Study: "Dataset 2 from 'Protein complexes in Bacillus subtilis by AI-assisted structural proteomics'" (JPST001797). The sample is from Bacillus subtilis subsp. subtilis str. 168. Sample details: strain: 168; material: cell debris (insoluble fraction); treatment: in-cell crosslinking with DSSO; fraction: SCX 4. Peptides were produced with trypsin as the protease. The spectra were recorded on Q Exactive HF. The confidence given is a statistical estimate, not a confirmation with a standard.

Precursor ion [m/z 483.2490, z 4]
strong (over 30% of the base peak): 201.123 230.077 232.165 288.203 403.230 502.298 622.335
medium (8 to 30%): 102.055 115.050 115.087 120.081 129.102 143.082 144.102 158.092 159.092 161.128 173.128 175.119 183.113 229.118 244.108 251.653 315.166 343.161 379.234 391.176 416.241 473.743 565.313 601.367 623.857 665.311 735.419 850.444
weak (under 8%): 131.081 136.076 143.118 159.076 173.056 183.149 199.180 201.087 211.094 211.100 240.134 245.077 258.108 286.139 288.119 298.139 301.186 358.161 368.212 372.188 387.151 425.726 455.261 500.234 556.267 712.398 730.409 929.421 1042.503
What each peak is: {"y1": 175.12, "y2": 288.20, "y3": 403.23, "y4": 502.30, "y4 2+": 251.65, "y5": 601.37, "y5 2+": 301.19, "y6": 730.41, "b2": 143.08, "b3": 258.11, "b4": 387.15, "b5": 500.23, "b9": 929.42, "b10": 1042.50, "b13 2+": 665.31, "y1-NH3": 158.09, "y6-H2O": 712.40, "b11-H2O 2+": 556.27, "a2": 115.09, "int(DGI)": 286.14, "int(SAE)": 288.12, "int(DEL)": 358.16, "immonium E": 102.06}
Assignment: AADELEKDGISAEVVDLR
Estimated confidence: high
Alternative assignments: none
PTMs: none
Monoisotopic mass: 1928.9691 Da
Error: -1.1 ppm
Bond coverage: 12 of 17
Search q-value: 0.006
Observed mass: 1928.967 Da
Residues the ladder does not order: E6-G9, S11-A12